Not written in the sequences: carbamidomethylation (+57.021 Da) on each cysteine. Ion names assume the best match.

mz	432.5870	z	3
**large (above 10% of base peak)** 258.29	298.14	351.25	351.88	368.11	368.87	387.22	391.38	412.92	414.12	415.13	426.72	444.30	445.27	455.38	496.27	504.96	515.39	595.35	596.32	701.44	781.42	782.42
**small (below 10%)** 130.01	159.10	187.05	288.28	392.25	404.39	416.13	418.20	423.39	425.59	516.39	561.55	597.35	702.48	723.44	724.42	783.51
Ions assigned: 159.10: Imm-W; 258.29: y5²⁺; 288.28: y2; 298.14: b6²⁺; 351.25: y6²⁺; 387.22: y3; 391.38: b7²⁺; 444.30: y4; 445.27: y4+i; 455.38: b9²⁺; 496.27: b5; 504.96: b10²⁺; 515.39: y5; 516.39: y5+i; 561.55: b11²⁺; 595.35: b6; 596.32: b6+i; 701.44: y6; 702.48: y6+i; 781.42: b7; 782.42: b7+i
Peptide: PLGDLVWAGVLR
Confidence in the match: near certain
Could also be: none found
Modifications: none
Elemental formula: C61H98N16O15
Calculated mass: 1294.7398 Da
Share of listed intensity explained: 74%
Stretches of unproven order: P1-L5

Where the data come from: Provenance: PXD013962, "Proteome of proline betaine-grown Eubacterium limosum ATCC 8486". Species sampled: Eubacterium limosum. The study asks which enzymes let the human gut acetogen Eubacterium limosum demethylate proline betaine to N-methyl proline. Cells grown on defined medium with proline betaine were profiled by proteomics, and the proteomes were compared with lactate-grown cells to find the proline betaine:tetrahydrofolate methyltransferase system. Anaerobic cultures harvested at OD600 0.45; cryogrinding, RIPA and urea/thiourea lysis, TCA precipitation, trypsin digestion; 2D LC (high-pH C18, 8 fractions, then low-pH C18) on Orbitrap Fusion with CID/ETD ion-trap MS2. The sample: strain: ATCC 8486; material: cells; medium: defined medium with 50 mM proline betaine; treatment: growth substrate proline betaine. The digesting enzyme was trypsin. Instrument: Orbitrap Fusion. Fragment masses are of low resolution, good to about 0.5 m/z.